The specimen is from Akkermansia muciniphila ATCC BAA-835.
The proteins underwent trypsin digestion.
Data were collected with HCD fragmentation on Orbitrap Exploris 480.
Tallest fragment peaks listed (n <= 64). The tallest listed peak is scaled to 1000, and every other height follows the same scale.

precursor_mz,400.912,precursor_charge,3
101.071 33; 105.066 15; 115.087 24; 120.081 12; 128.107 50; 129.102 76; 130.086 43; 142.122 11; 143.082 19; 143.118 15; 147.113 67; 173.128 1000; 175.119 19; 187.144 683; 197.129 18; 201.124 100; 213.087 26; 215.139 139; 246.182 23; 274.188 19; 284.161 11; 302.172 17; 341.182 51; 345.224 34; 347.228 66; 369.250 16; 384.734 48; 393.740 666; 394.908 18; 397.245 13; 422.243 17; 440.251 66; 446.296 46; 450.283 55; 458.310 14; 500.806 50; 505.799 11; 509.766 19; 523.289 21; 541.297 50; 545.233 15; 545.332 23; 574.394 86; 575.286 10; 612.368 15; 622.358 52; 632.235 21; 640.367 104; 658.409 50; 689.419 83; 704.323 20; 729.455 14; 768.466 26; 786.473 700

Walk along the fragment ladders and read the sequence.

Precursor m/z = 400.912, charge = 3+, neutral mass = 1199.714 Da.

Beginning at water plus a proton (19.018), read the y ions from the C-terminus:
y1 147.113: +128.095 = K
y2 246.182: +99.069 = V
y3 347.228: +101.046 = T
y4 446.296: +99.068 = V
y5 574.394: +128.098 = K
y6 689.419: +115.025 = D
y7 786.473: +97.054 = P
The whole peptide (MH+) lies 414.25 above the last y ion, matching a stretch that the mass alone does not identify

Beginning at a proton (1.007), read the b ions from the N-terminus:
b2 201.124: +200.117 = perhaps L/I + S, or T + V (order unknown)
b3 302.172: +101.048 = T

Given the precursor mass, the b ion at 302.172 and the y ion at 786.473 break bonds that are 113.08 apart: L/I

What the steps support is [gap 200.117]TLPDKVTVK; they leave the rest open. L stands for leucine or isoleucine, which have the same mass.

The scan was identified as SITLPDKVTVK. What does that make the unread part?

SI accounts for the 200.117 gap (calc. 200.116).
The whole peptide comes to 1199.713 Da, against 1199.714 measured.

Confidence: 0.99
Fragment ions: 173.128 (a(2)), 786.473 (y(7)), 393.740 (y(7)^2+), 215.139 (y(4)-NH3^2+), 640.367 (int. PDKVTV), 201.124 (b(2)), 574.394 (y(5)), 689.419 (y(6)), 129.102 (y(1)-H2O), 147.113 (y(1)), 347.228 (y(3)), 440.251 (int. PDKV), 450.283 (y(8)^2+), 341.182 (int. PDK), 500.806 (y(9)^2+), 541.297 (int. PDKVT), 384.734 (y(7)-H2O^2+), 446.296 (y(4)), 130.086 (y(1)-NH3), 768.466 (y(7)-H2O), 213.087 (int. PD), 246.182 (y(2)), 394.908 (precursor-H2O^3+), 302.172 (b(3)), 397.245 (b(4)-H2O), 284.161 (b(3)-H2O)